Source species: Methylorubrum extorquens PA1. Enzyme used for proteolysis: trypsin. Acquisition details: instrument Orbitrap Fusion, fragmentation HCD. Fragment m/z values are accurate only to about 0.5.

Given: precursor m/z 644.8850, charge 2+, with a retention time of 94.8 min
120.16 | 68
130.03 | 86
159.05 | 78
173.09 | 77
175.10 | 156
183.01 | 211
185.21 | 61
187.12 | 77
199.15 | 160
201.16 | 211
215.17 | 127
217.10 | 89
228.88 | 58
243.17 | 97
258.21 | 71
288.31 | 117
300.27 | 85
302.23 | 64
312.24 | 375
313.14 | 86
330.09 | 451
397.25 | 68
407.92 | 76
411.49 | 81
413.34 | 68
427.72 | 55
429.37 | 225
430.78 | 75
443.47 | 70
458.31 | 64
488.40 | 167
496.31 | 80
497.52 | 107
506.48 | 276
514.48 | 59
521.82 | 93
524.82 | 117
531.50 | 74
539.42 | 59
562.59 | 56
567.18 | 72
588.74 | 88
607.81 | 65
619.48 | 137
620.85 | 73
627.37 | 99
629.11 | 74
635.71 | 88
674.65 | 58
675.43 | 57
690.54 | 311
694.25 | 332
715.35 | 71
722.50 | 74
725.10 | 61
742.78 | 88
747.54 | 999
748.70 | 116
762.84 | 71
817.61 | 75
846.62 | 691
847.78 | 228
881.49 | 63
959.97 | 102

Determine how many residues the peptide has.
12 residues.

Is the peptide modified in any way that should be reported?
No, none to report.

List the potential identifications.
LSEIVGALAFLR
Reliability: 99%

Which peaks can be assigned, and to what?
175.10 [y1 +R] | 288.31 [y2 +L] | 506.48 [y4 +AF] | 619.48 [y5 +L] | 690.54 [y6 +A] | 747.54 [y7 +G] | 846.62 [y8 +V] | 588.74 [y11++ +SEI] | 201.16 [b2 +LS] | 330.09 [b3 +E] | 443.47 [b4 +I] | 488.40 [y4-H2O] | 312.24 [b3-H2O] | 302.23 [a3] | 514.48 [a5] | 120.16 [immonium F] | 748.70 [y7 isotope] | 847.78 [y8 isotope]

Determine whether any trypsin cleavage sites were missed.
No missed cleavages.

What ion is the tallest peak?
You are looking at y7 at m/z 747.54, which corresponds to the last 7 residues (GALAFLR), charge 1+.

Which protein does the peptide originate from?
TIGR02301 family protein (BK022_26150, A0A1S1P3M8), residues 62 to 73; number of other genes with the same peptide: 2.

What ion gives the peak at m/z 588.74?
m/z 588.74 is y11++: the last 11 residues (SEIVGALAFLR), charge 2+.